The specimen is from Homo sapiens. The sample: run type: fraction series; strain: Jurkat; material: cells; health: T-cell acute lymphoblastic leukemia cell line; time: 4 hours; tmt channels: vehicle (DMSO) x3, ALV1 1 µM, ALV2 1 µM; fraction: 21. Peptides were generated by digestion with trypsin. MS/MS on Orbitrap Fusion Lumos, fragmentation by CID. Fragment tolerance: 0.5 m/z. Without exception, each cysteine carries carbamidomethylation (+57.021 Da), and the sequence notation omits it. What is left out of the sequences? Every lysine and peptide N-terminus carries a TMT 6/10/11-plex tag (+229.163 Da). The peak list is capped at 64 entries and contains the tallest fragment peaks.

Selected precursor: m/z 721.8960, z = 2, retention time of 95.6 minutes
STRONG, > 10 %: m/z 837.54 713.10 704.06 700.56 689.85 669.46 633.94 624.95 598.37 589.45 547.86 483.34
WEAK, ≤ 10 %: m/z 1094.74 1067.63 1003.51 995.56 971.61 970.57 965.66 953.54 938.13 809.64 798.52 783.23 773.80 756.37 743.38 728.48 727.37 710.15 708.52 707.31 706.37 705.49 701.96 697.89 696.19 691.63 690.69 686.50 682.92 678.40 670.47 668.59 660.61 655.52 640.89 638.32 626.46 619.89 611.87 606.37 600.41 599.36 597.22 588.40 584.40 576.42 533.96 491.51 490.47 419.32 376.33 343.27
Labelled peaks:
- y6, 606.37
- y7 +H, 743.38
- y9 +PL, 953.54
- b2 +LF, 490.47
- b4 +PL, 700.56
- b5 +H, 837.54
- b6 +Q, 965.66
- b6++, 483.34
- b7 +E, 1094.74
- b7++, 547.86
- b8++ +T, 598.37
- b9++ +A, 633.94
- b10++ +A, 669.46
- y6-H2O, 588.40
- b9-H2O++, 624.95
- b10-H2O++, 660.61
- b8-H2O++ or y6-NH3, 589.45
- precursor-H2O++, 713.10
- b2 13C, 491.51
Match: LFPLHQETAAS [99%]
Modified residues: only the fixed ones | Error: +0.4 ppm | Explained intensity: 70% | Bond coverage: 8 of 10 | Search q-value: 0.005 | Protein match: Kinesin heavy chain isoform 5A (KIF5A, Q12840) | Species: Homo sapiens